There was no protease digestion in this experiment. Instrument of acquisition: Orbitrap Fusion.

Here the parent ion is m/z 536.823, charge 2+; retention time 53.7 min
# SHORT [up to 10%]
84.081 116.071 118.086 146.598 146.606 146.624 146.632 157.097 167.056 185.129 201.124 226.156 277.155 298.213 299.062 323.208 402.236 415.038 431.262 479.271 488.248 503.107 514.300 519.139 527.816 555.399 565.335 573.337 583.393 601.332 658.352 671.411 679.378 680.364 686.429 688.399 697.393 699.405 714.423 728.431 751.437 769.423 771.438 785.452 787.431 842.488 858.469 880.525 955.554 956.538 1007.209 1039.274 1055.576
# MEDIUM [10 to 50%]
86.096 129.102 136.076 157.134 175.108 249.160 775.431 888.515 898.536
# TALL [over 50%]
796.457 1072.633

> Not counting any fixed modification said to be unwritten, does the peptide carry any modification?
The answer is no.

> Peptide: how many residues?
Peptide length = 12 residues.

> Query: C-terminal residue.
Valine [V].

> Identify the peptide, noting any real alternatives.
- ALISKSAGGIGV	0.99

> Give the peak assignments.
84.08 = imm(K-NH3); 86.10 = imm(L/I); 118.09 = y1; 157.10 = y2-H2O; 157.13 = a2; 175.11 = y2; 185.13 = b2; 298.21 = b3; 402.24 = y5; 527.82 = parent-H2O 2+; 671.41 = b7; 688.40 = y8; 728.43 = b8; 775.43 = y9; 785.45 = b9; 880.53 = b10-H2O; 888.52 = y10; 898.54 = b10; 955.55 = b11; 1072.63 = parent

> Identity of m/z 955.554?
Identity of m/z 955.554: b11 - the first 11 residues (ALISKSAGGIG), charge 1+.

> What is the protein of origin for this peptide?
Ribonucleoside-diphosphate reductase large subunit (RRM1, P23921), residues 239 to 250.

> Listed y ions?
y1, y2, y5, y8, y9 and y10.